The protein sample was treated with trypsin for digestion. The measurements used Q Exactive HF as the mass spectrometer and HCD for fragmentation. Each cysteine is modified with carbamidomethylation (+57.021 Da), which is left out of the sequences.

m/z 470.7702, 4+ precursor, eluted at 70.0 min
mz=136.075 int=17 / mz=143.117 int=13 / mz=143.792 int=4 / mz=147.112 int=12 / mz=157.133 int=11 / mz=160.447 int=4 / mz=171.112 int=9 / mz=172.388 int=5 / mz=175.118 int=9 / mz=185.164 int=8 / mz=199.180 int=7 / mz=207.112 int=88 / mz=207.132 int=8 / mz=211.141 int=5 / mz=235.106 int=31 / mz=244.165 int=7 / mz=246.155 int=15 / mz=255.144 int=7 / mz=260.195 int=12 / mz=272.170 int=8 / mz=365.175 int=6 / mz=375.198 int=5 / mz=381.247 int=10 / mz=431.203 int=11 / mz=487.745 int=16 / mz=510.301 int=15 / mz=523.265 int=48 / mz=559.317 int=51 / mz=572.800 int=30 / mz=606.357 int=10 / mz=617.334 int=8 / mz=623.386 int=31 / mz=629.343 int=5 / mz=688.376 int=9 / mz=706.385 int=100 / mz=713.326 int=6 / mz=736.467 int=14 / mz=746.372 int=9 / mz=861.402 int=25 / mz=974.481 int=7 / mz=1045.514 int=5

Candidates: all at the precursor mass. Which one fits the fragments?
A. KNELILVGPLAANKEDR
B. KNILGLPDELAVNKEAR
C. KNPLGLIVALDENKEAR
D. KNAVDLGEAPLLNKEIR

Best fit: C
b and y ions with a match: 1 for A, 7 for B, 16 for C and 2 for D.

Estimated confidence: 99%
Identified fragments: 523.265 y9++, 623.386 b6, 572.800 y10++, 861.402 y7, 487.745 y8++, 246.155 y2, 510.301 b5, 736.467 b7, 431.203 y7++, 381.247 int(PLGL), 606.357 b6-NH3, 746.372 y6, 175.118 y1, 617.334 y5, 974.481 y8, 365.175 y6-NH3++, 629.343 y11++, 375.198 y3, 1045.514 y9